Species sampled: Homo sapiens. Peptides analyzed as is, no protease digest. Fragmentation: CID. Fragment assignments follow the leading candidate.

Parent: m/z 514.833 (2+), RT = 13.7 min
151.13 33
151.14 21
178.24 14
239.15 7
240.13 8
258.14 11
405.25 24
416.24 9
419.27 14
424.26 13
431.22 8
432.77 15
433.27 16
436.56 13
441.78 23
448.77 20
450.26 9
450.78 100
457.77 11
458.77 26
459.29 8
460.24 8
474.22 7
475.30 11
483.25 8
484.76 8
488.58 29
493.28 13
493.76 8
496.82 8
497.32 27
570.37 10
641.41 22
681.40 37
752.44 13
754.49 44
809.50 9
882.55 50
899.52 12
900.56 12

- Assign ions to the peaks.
  258.14 = y_2-NH3+; 432.77 = b_8-H2O++; 433.27 = b_8-NH3++; 441.78 = b_8++; 459.29 = y_4+; 570.37 = b_5+; 641.41 = b_6+; 754.49 = b_7+; 882.55 = b_8+

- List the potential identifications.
  ATRKLALQK
Confidence: 0.99

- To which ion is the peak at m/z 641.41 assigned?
  The ion observed at m/z 641.41 is b_6+. It represents the first 6 residues (ATRKLA), charge 1+.